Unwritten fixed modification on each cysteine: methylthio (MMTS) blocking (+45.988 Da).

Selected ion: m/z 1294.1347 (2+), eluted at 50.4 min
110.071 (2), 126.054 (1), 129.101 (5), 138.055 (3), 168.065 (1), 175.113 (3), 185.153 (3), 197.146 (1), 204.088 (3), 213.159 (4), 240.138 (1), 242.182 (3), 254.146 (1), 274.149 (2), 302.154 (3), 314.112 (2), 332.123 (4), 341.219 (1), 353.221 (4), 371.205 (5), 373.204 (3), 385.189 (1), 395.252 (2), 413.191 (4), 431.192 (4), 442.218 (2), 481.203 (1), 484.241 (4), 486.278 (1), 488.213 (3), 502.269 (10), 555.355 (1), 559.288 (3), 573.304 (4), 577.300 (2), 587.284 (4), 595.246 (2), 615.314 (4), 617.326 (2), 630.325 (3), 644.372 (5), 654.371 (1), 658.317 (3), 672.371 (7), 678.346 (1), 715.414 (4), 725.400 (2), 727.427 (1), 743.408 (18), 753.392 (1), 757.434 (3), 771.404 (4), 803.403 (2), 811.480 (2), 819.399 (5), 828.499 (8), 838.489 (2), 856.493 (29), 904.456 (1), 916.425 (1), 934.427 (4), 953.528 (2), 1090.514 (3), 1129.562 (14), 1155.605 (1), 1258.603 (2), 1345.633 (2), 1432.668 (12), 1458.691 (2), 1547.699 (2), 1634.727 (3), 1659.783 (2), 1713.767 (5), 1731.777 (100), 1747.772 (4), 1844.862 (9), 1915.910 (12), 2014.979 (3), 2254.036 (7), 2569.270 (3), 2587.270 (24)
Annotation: 242.182 is b2+, 314.112 is int EW(+15.99)-H2O, 332.123 is int EW(+15.99), 353.221 is b3-H2O+, 431.192 is int EW(+15.99)V, 559.288 is int KEW(+15.99)V, 573.304 is b4+, 617.326 is y5+, 644.372 is a5+, 672.371 is b5+, 715.414 is a6+, 725.400 is b6-H2O+, 743.408 is b6+, 803.403 is y6+, 828.499 is a7+, 838.489 is b7-H2O+, 856.493 is b7+, 904.456 is y7+, 1129.562 is y9+, 1155.605 is b10+, 1258.603 is y10+, 1345.633 is y11+, 1432.668 is y12+, 1458.691 is b13+, 1547.699 is y13+, 1634.727 is y14+, 1713.767 is y15-H2O+, 1731.777 is y15+, 1844.862 is y16+, 1915.910 is y17+, 2014.979 is y18+, 2587.270 is precursor+
Suggested sequence: LKEW(+15.99)VAIPSDSSEPQTWDEVVR
Confidence: more likely than not
Alternatives: n/a

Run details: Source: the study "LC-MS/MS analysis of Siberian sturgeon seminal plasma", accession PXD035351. Sample origin: Acipenser baerii. Seminal plasma by double centrifugation, 3 kDa concentration; TCEP reduction, MMTS alkylation, trypsin digestion, HLB desalting; Evosep One with C18 column, Orbitrap Exploris 480 DDA HCD, four MS1 ranges (350-600, 600-800, 800-1400, 350-1400 m/z). Experimental condition: material: seminal plasma; treatment: LH-RH injection. The proteins were cleaved with trypsin. Data were collected on Orbitrap Exploris 480.